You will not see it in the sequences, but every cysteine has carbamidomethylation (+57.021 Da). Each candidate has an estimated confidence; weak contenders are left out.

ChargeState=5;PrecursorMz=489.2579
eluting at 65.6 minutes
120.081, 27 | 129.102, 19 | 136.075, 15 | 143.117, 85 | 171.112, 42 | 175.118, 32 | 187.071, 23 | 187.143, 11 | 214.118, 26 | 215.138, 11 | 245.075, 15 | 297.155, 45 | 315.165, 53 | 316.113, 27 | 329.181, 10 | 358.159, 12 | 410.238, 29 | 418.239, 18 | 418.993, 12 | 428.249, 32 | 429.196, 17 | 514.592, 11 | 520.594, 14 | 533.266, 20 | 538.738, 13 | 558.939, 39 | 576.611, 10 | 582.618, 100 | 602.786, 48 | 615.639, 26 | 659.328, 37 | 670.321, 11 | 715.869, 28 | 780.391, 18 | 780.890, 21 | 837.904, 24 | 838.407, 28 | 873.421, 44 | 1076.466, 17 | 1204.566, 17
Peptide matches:
1. VNTLVAVADELIKENYHDKDR: 99%
Chemical formula: C106H172N30O36
Share of listed intensity explained: 93%
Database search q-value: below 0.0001
Measured neutral mass: 2441.253 Da
Fragment ions:
136.075,imm. Y
143.117,internal VA-CO
171.112,internal VA
175.118,y(1)
187.071,internal AD
187.143,internal TL-CO
214.118,b(2)
215.138,internal TL
245.075,internal DE
297.155,b(3)-H2O
315.165,b(3)
316.113,internal ADE
329.181,internal NTL
358.159,internal DEL
410.238,b(4)-H2O
418.239,y(3)
428.249,b(4)
429.196,internal ADEL
520.594,y(12)^3
533.266,y(4)
538.738,y(8)^2
558.939,y(13)^3
582.618,y(14)^3
602.786,y(9)^2
615.639,y(15)^3
659.328,y(10)^2
670.321,y(5)
715.869,y(11)^2
780.391,y(12)^2
780.890,y(12)^2 isotope
837.904,y(13)^2
838.407,y(13)^2 isotope
873.421,y(14)^2
1076.466,y(8)
1204.566,y(9)

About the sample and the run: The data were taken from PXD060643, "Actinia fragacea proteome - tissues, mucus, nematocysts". Sample origin: Actinia fragacea. The sample: material: nematocysts; extract: SDT buffer protein extract, trypsin digest. The proteins had been digested by trypsin. The peptides were measured on Q Exactive HF.